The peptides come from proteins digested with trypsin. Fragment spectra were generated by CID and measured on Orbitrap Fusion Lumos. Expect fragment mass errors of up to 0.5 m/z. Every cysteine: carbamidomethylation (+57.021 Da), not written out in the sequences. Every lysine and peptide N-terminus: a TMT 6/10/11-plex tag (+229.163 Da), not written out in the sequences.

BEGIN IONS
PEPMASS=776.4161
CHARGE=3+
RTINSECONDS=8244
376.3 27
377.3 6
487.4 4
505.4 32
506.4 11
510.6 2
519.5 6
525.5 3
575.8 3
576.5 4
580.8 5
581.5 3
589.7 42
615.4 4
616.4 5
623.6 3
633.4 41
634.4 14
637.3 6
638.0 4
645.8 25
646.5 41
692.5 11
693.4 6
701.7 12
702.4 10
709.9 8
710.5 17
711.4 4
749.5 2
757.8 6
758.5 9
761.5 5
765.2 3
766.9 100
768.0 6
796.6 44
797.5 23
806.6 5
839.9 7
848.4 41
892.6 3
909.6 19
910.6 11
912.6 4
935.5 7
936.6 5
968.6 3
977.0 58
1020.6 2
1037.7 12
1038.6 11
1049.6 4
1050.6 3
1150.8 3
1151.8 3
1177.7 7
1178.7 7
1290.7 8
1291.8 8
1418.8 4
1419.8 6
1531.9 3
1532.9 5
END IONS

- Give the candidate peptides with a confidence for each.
  EFSVNENQLQLYQEK
Certainty: confident

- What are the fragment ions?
  376.3  y1
505.4  y2
633.4  y3
796.6  y4
909.6  y5
1037.7  y6
519.5  y6^2
1150.8  y7
761.5  y10^2
692.5  b4
806.6  b5
935.5  b6
1049.6  b7
525.5  b7^2
1177.7  b8
589.7  b8^2
1290.7  b9
645.8  b9^2
1418.8  b10
709.9  b10^2
1531.9  b11
766.9  b11^2
848.4  b12^2
977.0  b14^2
487.4  y2-18
615.4  y3-18
616.4  y3-17
892.6  y5-17
1020.6  y6-17
377.3  y1 M+1
634.4  y3 M+1
693.4  b4 M+1
797.5  y4 M+1
910.6  y5 M+1
936.6  b6 M+1
1050.6  b7 M+1

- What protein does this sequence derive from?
  1-phosphatidylinositol 4,5-bisphosphate phosphodiesterase gamma-2 (PLCG2, P16885), residues 1234 to 1248.

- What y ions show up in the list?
  y1, y2, y3, y4, y5, y6, y7 and y10.

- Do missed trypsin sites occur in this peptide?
  The peptide contains none.